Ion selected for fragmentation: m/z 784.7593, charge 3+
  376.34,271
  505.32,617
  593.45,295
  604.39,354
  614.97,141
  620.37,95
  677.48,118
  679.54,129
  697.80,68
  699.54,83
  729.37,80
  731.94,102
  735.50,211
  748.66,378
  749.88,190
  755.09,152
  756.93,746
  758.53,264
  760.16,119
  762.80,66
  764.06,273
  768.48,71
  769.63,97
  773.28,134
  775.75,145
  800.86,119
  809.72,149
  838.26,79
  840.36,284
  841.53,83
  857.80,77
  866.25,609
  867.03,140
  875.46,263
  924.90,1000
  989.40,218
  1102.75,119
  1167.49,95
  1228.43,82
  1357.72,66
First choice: [TMT6plex]-LGNPSRSEDVLDYGPFK[TMT6plex]
Probability: 90%
Alternative assignments: none
Theoretical neutral mass: 2351.2527 Da
Mass error: +1.4 ppm
Intensity explained: 36%
Bond coverage: 5 of 16
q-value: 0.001
Protein: Dolichyl-diphosphooligosaccharide--protein glycosyltransferase subunit 1 (Rpn1, Q91YQ5)
Position in protein: 189-205
Species: Mus musculus
Measured neutral mass: 2351.256 Da
Annotated peaks:
ion	m/z
b12^2	756.93
y2-H2O	505.32
b9^2 or b4-H2O	593.45
y5	840.36
y1	376.34
b16^2	989.40
y4	677.48
y8 or b9-H2O	1167.49
y3	620.37
b11^2	699.54
y5 13C	841.53
b13^2	838.26
b14-H2O^2	857.80

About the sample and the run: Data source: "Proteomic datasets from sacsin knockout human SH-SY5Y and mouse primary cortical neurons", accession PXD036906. Sampled organism(s): Mus musculus. For digestion, trypsin was used. Fragmentation was done with CID. Fragment tolerance: 0.5 m/z.